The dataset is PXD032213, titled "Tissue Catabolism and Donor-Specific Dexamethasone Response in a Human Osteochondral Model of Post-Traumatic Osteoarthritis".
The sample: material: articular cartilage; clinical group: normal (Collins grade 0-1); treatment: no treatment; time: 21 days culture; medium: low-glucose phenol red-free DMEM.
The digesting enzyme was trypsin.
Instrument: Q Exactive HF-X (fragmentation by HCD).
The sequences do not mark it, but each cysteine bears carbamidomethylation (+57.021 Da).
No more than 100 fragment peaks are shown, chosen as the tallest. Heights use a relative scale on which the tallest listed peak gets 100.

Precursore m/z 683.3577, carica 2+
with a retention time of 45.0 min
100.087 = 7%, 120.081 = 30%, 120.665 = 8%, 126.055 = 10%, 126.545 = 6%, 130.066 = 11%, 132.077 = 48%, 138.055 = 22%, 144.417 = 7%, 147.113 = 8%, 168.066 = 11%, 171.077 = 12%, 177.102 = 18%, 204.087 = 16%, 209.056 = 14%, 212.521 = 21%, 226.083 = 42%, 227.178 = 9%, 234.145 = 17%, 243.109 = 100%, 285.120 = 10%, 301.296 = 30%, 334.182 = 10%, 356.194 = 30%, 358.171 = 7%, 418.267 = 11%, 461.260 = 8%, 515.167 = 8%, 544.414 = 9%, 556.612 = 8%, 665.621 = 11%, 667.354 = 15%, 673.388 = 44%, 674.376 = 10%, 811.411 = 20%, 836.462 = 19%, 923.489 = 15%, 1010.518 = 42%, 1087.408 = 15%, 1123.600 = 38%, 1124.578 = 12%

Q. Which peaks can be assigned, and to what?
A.
mz,ion
147.113,y1 +K
234.145,y2 +S
418.267,y4 +AL
673.388,y7 +PSA
836.462,y8 +Y
923.489,y9 +S
1010.518,y10 +S
1123.600,y11 +L
243.109,b2 +NQ
356.194,b3 +L
226.083,b2-NH3

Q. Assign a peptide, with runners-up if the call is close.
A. NQLSSYPSAALSK [very strong, 99%]

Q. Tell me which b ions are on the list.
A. b2 and b3.

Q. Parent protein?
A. Chondroadherin (CHAD, O15335), residues 205 to 217.

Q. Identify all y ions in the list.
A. y1, y2, y4, y7, y8, y9, y10 and y11.